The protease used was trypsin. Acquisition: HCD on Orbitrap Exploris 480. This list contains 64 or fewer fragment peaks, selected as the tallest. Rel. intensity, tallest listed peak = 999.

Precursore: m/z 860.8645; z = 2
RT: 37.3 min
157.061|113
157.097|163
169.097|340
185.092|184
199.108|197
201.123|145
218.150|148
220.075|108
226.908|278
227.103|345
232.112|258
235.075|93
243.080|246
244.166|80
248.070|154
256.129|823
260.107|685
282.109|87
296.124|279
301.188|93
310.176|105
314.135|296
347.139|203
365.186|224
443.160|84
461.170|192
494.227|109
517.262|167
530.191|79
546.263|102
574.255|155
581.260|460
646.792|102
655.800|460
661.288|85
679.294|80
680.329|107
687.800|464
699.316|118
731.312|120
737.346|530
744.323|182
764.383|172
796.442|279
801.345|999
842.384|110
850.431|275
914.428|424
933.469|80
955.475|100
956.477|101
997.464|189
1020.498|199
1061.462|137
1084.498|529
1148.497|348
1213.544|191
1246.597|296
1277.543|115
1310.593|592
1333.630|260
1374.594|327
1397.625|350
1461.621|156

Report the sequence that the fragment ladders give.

Precursor record: m/z 860.8645 | charge 2+ | neutral mass 1719.714 Da.

Take water plus a proton (19.018) as the start and read the y series from the C-terminus:
y2 218.150: +199.132 = a mass that would fit A + K
y3 365.186: +147.036 = M(+15.99)
y4 494.227: +129.041 = E
y5 581.260: +87.033 = S
y6 744.323: +163.063 = Y
y7 801.345: +57.022 = G
y8 914.428: +113.083 = L/I
y9 1061.462: +147.034 = M(+15.99)
y10 1148.497: +87.035 = S
y11 1277.543: +129.046 = E
y12 1374.594: +97.051 = P
y13 1461.621: +87.027 = S
Step from the final y ion to the whole peptide (MH+): 259.10 = a mass that would fit C(+57.02) + V, or M + Q

Stepping through the b ions from the N-terminus, beginning from a proton (1.007):
b2 260.107: +259.100 = a mass that would fit C(+57.02) + V, or M + Q
b3 347.139: +87.032 = S

These singly charged ions give only part of the sequence: (259.100 Da)SPESM[Oxidation]LGYSEM[Oxidation](199.132 Da). L stands for leucine or isoleucine, which have the same mass.

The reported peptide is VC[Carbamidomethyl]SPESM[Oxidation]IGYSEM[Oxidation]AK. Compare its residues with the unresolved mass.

259.100 Da is VC[Carbamidomethyl], whose residues add up to 259.099.
199.132 Da is AK, whose residues add up to 199.132.
Peptide mass: 1719.715 Da (calculated).

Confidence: very high
Annotated peaks: 201.123 [y2-17], 218.150 [y2], 232.112 [a2], 260.107 [b2], 296.124 [internal-SPE-18], 301.188 [y3-64], 314.135 [internal-SPE], 347.139 [b3], 365.186 [y3], 461.170 [internal-PESM[Oxidation]], 494.227 [y4], 517.262 [y5-64], 574.255 [internal-PESM[Oxidation]I], 581.260 [y5], 655.800 [y12-64^2], 680.329 [y6-64], 687.800 [y12^2], 699.316 [y13-64^2], 731.312 [y13^2], 737.346 [y7-64], 744.323 [y6], 801.345 [y7], 850.431 [y8-64], 914.428 [y8], 997.464 [y9-64], 1061.462 [y9], 1084.498 [y10-64], 1148.497 [y10], 1213.544 [y11-64], 1277.543 [y11], 1310.593 [y12-64], 1374.594 [y12], 1397.625 [y13-64], 1461.621 [y13]